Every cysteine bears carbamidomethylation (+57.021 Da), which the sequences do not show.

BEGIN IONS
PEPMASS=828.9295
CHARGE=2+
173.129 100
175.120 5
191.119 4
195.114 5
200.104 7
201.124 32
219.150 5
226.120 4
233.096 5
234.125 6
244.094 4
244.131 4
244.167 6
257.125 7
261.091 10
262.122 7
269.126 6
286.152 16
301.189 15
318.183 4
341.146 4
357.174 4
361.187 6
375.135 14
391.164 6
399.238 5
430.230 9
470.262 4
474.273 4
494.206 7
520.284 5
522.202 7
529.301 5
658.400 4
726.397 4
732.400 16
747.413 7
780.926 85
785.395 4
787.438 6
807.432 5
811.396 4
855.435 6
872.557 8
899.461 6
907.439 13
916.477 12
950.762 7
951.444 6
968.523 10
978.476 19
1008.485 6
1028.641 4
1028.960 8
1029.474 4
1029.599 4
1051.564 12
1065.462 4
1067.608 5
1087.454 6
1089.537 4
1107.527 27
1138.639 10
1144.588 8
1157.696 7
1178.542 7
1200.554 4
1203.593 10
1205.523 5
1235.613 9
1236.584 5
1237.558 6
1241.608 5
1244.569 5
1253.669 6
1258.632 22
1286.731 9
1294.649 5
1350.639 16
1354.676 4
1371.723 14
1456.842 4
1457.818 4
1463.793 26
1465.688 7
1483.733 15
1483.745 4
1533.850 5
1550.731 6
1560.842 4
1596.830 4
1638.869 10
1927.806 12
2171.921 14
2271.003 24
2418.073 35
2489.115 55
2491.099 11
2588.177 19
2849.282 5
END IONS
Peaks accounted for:
- y2-NH3, 201.12
- y11, 1258.63
- b2, 286.15
- y12, 1371.72
- y8, 916.48
- y10, 1144.59
- b2-NH3, 269.13
- y8-NH3, 899.46
- y7, 787.44
- b3, 399.24
- b11-NH3, 1294.65
- y11-NH3, 1241.61
- y4, 474.27
- y6, 658.40
- y12-NH3, 1354.68
Proposed sequence: NK[Carbamyl]LNDLEEALQQAK, 40%
Observed mass: 1655.844 Da

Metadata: The specimen is from Homo sapiens. Proteolysis: trypsin. Spectra from Orbitrap Exploris 480. Note that fragments of known charge are reported as if singly charged.